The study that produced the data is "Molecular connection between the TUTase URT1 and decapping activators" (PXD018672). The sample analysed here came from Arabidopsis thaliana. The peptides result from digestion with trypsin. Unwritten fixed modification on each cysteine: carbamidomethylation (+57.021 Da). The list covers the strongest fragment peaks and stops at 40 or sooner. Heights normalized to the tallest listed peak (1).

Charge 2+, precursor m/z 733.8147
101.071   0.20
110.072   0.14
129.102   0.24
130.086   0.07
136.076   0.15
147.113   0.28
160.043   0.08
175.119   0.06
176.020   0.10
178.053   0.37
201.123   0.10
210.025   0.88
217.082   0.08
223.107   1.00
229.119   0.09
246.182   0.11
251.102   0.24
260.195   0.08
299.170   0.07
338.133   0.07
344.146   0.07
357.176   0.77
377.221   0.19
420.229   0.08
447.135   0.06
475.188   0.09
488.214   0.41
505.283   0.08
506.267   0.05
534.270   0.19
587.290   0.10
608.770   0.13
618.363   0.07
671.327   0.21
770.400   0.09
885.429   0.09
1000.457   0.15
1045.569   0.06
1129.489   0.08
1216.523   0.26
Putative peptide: SYSEDDVHNCIK (0.99)
Modifications: only the fixed ones | Formula: C60H91N17O24S | Monoisotopic mass: 1465.6144 Da | Error: +0.3 ppm | Neutral mass: 1465.615 Da
Fragment matches: 147.113 y1, 260.195 y2, 420.229 y3, 534.270 y4, 671.327 y5, 770.400 y6, 885.429 y7, 1000.457 y8, 1129.489 y9, 1216.523 y10, 608.770 y10++, 251.102 b2, 338.133 b3, 129.102 y1-H2O, 130.086 y1-NH3, 223.107 a2, 217.082 int. SE, 447.135 int. SEDD, 110.072 Imm-H, 136.076 Imm-Y